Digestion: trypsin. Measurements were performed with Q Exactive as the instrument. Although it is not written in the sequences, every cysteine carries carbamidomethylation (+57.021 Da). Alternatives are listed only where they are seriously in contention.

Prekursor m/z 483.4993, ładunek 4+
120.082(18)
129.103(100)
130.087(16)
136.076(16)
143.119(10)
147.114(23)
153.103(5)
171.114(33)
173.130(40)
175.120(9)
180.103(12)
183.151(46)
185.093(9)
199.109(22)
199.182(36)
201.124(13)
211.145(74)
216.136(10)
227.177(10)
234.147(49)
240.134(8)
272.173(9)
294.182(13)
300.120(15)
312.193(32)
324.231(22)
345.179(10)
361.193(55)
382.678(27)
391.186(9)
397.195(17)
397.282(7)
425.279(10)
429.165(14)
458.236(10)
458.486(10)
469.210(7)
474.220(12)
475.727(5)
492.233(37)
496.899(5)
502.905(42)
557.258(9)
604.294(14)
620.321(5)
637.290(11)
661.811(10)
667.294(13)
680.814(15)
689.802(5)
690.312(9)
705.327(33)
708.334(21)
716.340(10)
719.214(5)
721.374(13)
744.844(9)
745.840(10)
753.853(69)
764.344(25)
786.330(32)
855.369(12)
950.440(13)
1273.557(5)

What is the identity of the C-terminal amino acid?
K (lysine).

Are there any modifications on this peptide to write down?
None.

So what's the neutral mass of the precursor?
1929.968 Da, found by subtracting 1.00728 from the m/z and multiplying the difference by 4.

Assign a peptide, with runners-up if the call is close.
- TPLIPSDEKNDTKEESK: 99%

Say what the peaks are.
129.10 → y1-H2O
130.09 → y1-NH3
147.11 → y1
171.11 → a2
183.15 → int PL-CO
185.09 → int PS
199.11 → b2
199.18 → int LI-CO
211.15 → int PL
216.14 → y2-H2O
227.18 → int LI
234.15 → y2
294.18 → b3-H2O
300.12 → int PSD
312.19 → b3
324.23 → int PLI
345.18 → y3-H2O
361.19 → y6(2+)
397.28 → a4
425.28 → b4
429.17 → int PSDE
458.24 → y16(4+)
458.49 → y16(4+) iso1
474.22 → y4-H2O
475.73 → y8(2+)
492.23 → y4
502.91 → y13(3+)
557.26 → int PSDEK
604.29 → y10(2+)
620.32 → y5
661.81 → y11(2+)
705.33 → y12(2+)
721.37 → y6
744.84 → y13-H2O(2+)
753.85 → y13(2+)
950.44 → y8